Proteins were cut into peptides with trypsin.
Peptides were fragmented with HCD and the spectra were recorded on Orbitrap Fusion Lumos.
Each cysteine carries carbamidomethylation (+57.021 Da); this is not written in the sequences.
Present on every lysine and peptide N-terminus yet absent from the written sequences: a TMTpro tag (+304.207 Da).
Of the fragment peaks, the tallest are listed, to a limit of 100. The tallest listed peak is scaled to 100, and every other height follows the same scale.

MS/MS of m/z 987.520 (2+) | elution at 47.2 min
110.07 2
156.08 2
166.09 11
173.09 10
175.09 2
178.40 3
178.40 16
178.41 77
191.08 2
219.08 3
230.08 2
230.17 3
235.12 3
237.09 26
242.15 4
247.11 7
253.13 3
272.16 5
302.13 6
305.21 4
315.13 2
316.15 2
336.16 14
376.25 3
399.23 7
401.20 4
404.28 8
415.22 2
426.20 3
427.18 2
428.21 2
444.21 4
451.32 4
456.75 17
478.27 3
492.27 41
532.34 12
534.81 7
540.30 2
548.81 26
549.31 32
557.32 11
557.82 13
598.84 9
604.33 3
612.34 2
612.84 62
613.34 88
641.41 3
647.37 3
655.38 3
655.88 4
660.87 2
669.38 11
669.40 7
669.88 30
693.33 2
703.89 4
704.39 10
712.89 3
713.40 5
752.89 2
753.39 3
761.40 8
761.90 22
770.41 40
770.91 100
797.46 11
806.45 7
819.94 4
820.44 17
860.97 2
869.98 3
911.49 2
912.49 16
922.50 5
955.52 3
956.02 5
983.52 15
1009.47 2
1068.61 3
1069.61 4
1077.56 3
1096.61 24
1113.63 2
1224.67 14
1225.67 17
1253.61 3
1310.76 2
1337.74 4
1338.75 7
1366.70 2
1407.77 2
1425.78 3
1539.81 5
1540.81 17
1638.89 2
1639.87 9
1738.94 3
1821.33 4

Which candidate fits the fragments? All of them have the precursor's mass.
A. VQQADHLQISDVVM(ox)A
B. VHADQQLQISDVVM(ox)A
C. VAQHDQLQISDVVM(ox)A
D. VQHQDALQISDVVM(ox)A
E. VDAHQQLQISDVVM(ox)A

Best fit: D
Matched b and y ion counts: 16 for A, 15 for B, 15 for C, 19 for D and 15 for E.

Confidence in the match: 99%
Ions assigned:
ion	m/z
imm H	110.07
y2-CH4SO	173.09
y2-H2O	219.08
y2	237.09
y3-CH4SO	272.16
int. SDV	302.13
tag ion	305.21
int. QDA	315.13
int. ISD	316.15
y3	336.16
int. SDVV	401.20
b1	404.28
int. ISDV	415.22
int. QDAL	428.21
int. QISD	444.21
b2	532.34
b7-NH3^2	540.30
b7^2	548.81
b7^2 iso1	549.31
b8-NH3^2	604.33
b8^2	612.84
b8^2 iso1	613.34
a3	641.41
b9^2	669.38
b3	669.40
b10-H2O^2	703.89
b10^2	712.89
b11-H2O^2	761.40
b11^2	770.41
b4	797.46
b12^2	819.94
b13-NH3^2	860.97
b5	912.49
a6	955.52
b6	983.52
a7	1068.61
b7	1096.61
b8	1224.67
b8 iso1	1225.67
b9	1337.74
b11	1539.81
b12	1638.89